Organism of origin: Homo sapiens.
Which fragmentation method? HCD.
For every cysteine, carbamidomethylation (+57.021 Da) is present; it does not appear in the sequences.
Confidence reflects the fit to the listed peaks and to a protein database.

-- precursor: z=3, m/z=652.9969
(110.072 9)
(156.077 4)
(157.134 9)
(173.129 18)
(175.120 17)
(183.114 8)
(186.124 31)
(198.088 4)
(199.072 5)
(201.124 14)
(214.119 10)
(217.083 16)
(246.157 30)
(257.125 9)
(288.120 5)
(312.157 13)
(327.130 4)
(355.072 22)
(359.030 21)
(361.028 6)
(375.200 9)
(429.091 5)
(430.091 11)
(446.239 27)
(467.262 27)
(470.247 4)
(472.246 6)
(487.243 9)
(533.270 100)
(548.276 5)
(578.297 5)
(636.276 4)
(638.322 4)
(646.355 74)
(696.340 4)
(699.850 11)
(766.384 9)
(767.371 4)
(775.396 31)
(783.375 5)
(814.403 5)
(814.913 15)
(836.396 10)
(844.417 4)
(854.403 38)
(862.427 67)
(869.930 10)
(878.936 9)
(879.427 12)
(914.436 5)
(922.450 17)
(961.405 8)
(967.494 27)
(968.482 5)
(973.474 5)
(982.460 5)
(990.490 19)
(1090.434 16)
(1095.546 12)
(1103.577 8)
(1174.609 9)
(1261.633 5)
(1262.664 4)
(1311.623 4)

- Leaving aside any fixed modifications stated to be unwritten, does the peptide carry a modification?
  No.

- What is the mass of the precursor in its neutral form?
  1955.969 Da = 3 × (m/z − 1.00728).

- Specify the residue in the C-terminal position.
  R = arginine.

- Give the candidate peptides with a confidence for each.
  1. LSEAASHSALQSELSAEAR (confidence 99%)

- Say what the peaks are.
  imm H = 110.072, a(2) = 173.129, y(1) = 175.120, b(2)-H2O = 183.114, int SE-H2O = 199.072, b(2) = 201.124, int SE = 217.083, y(2) = 246.157, int SEA = 288.120, b(3)-H2O = 312.157, y(3) = 375.200, y(4) = 446.239, b(5) = 472.246, y(5) = 533.270, b(11)++ = 548.276, y(6) = 646.355, b(7) = 696.340, y(13)++ = 699.850, y(7) = 775.396, b(8) = 783.375, y(16)++ = 814.403, b(9)-H2O = 836.396, y(8)-H2O = 844.417, b(9) = 854.403, y(8) = 862.427, y(17)-H2O++ = 869.930, y(17)++ = 878.936, y(18)++ = 922.450, b(10) = 967.494, y(9)-NH3 = 973.474, y(9) = 990.490, b(11) = 1095.546, y(10) = 1103.577, y(11) = 1174.609, y(12) = 1261.633, b(13) = 1311.623

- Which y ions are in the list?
  y1, y2, y3, y4, y5, y6, y7, y8, y9, y10, y11, y12, y13, y16, y17 and y18.

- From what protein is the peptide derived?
  Protein tyrosine phosphatase domain-containing protein 1 (PTPDC1, A2A3K4), residues 571 to 589.

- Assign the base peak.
  m/z 533.270 represents y(5), namely the last 5 residues (SAEAR), charge 1+.

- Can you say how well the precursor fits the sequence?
  Compared with the calculated m/z (652.9922), the error amounts to +7.2 ppm.